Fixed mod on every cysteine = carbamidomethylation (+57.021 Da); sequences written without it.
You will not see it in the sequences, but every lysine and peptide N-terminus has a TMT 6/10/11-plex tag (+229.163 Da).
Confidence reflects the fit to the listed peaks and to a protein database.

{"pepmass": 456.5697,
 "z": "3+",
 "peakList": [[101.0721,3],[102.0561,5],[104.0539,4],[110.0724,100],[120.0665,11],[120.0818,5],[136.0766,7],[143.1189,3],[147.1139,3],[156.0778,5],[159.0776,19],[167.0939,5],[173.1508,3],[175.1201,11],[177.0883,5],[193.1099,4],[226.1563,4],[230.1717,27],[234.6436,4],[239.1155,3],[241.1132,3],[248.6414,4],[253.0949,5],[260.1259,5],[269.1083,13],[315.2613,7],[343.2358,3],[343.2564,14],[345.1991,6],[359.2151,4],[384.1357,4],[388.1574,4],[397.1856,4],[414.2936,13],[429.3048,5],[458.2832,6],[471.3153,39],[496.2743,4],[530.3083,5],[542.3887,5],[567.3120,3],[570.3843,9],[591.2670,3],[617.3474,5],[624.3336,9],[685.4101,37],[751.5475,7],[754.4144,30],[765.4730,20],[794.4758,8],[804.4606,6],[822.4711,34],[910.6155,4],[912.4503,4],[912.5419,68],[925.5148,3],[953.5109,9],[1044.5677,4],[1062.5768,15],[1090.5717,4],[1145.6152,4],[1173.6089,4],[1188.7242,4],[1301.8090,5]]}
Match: LAGVDHMHTGT - 0.99
Chemical formula: C55[13C]4H95N16[15N]O18S; Theoretical neutral mass: 1366.6866 Da; Mass error: +0.5 ppm; Intensity explained: 61%; Precursor neutral mass: 1366.687 Da
Fragment matches: 102.06 = y1-H2O, 104.05 = M immonium, 110.07 = H immonium, 120.07 = y1, 159.08 = y2-H2O, 177.09 = y2, 230.17 = cleaved tag, 239.12 = HT internal, 241.11 = HM-CO internal, 253.09 = DH internal, 260.13 = y3-H2O, 269.11 = HM internal, 315.26 = a1, 343.26 = b1, 384.14 = DHM internal, 397.19 = y4-H2O, 414.29 = b2, 471.32 = b3, 542.39 = a4, 570.38 = b4, 685.41 = b5, 794.48 = a6, 804.46 = b6-H2O, 822.47 = b6, 925.51 = a7, 953.51 = b7, 1062.58 = a8, 1090.57 = b8, 1173.61 = b9-H2O

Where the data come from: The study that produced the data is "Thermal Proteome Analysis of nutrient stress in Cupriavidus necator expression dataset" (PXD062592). The biological material was derived from Cupriavidus necator H16. Experimental condition: strain: H16; material: cells. Cleavage enzyme: trypsin. These spectra were measured on Q Exactive. These are deconvoluted peaks, so an ion of higher charge, the precursor included, can appear at its 1+ m/z.